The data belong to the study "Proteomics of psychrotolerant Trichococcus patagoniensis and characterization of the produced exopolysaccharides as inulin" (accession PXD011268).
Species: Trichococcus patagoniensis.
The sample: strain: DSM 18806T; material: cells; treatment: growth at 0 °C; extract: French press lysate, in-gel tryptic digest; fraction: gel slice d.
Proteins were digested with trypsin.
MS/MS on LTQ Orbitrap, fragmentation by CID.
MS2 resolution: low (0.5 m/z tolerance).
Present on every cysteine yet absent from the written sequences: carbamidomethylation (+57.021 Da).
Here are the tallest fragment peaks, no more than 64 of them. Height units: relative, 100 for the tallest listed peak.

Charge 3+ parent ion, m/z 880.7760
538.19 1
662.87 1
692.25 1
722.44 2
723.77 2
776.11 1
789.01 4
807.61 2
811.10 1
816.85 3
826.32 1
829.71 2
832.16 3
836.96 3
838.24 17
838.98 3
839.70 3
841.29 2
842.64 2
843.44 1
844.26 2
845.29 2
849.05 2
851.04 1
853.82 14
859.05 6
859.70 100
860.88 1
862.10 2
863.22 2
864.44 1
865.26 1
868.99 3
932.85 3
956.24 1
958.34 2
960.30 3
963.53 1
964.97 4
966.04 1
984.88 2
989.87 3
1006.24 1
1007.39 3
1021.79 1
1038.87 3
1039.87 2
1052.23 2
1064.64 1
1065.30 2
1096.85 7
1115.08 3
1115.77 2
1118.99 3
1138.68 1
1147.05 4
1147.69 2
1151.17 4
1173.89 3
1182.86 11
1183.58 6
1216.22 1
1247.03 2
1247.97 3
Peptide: M(ox)EATDVIKRPIITEASMLAM(diox)DEK
Confidence: 45%
Could also be: M(ox)EATDVIKRPIITEASM(diox)LAMDEK (prob. 35%); none of these (prob. 20%)
Too few site-determining ions to place the modification firmly.
Identified fragments (top candidate): 807.61 [b14++], 859.70 [y15-H2O++], 868.99 [y15++], 1096.85 [y19++], 1147.05 [y20++], 1182.86 [y21++]